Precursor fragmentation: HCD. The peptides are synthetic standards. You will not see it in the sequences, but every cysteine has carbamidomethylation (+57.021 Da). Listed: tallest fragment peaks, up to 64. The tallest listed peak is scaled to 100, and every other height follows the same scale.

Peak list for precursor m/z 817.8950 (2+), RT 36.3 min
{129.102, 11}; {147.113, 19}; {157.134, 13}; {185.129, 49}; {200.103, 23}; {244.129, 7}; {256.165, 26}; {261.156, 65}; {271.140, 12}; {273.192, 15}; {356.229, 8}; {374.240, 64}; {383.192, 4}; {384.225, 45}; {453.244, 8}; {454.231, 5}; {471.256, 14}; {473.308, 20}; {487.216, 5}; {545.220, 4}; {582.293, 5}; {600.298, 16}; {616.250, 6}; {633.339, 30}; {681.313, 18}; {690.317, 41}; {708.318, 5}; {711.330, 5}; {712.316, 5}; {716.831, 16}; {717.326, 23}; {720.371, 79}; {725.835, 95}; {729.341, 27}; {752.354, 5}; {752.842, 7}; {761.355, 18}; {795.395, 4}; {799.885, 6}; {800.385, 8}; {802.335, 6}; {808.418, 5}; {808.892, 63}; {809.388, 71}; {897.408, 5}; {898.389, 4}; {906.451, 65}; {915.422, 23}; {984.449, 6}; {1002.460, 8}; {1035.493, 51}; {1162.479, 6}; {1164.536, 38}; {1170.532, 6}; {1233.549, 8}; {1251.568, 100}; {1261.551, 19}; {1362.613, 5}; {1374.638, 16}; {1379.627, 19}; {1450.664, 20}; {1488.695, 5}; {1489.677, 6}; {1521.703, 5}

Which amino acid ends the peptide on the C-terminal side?
Lysine, K.

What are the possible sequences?
IAAQSEEWSCVLNK
Confidence: 0.99
Runners-up: nothing close

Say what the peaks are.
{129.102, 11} [y1-H2O]; {147.113, 19} [y1]; {157.134, 13} [a2]; {185.129, 49} [b2]; {200.103, 23} [int AQ]; {244.129, 7} [y2-NH3]; {256.165, 26} [b3]; {261.156, 65} [y2]; {271.140, 12} [int AAQ]; {273.192, 15} [n/a]; {356.229, 8} [y3-H2O]; {374.240, 64} [y3]; {383.192, 4} [n/a]; {384.225, 45} [b4]; {453.244, 8} [b5-H2O]; {454.231, 5} [b5-NH3]; {471.256, 14} [b5]; {473.308, 20} [y4]; {487.216, 5} [n/a]; {545.220, 4} [n/a]; {582.293, 5} [b6-H2O]; {600.298, 16} [b6]; {616.250, 6} [n/a]; {633.339, 30} [y5]; {681.313, 18} [y11-H2O^2]; {690.317, 41} [y11^2]; {708.318, 5} [n/a]; {711.330, 5} [b7-H2O]; {712.316, 5} [b7-NH3]; {716.831, 16} [y12-H2O^2]; {717.326, 23} [y12-NH3^2]; {720.371, 79} [y6]; {725.835, 95} [y12^2]; {729.341, 27} [b7]; {752.354, 5} [y13-H2O^2]; {752.842, 7} [y13-NH3^2]; {761.355, 18} [y13^2]; {795.395, 4} [n/a]; {799.885, 6} [n/a]; {800.385, 8} [n/a]; {802.335, 6} [n/a]; {808.418, 5} [n/a]; {808.892, 63} [precursor-H2O^2]; {809.388, 71} [precursor-NH3^2]; {897.408, 5} [b8-H2O]; {898.389, 4} [b8-NH3]; {906.451, 65} [y7]; {915.422, 23} [b8]; {984.449, 6} [b9-H2O]; {1002.460, 8} [b9]; {1035.493, 51} [y8]; {1162.479, 6} [b10]; {1164.536, 38} [y9]; {1170.532, 6} [n/a]; {1233.549, 8} [y10-H2O]; {1251.568, 100} [y10]; {1261.551, 19} [b11]; {1362.613, 5} [n/a]; {1374.638, 16} [b12]; {1379.627, 19} [y11]; {1450.664, 20} [y12]; {1488.695, 5} [n/a]; {1489.677, 6} [n/a]; {1521.703, 5} [y13]

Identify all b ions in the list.
b2, b3, b4, b5, b6, b7, b8, b9, b10, b11 and b12.

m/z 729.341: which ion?
For m/z 729.341, the assignment is b7: the first 7 residues (IAAQSEE), charge 1+.

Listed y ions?
y1, y2, y3, y4, y5, y6, y7, y8, y9, y10, y11, y12 and y13.

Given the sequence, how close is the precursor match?
The m/z should be 817.8958 in theory, so the error is -1.0 ppm.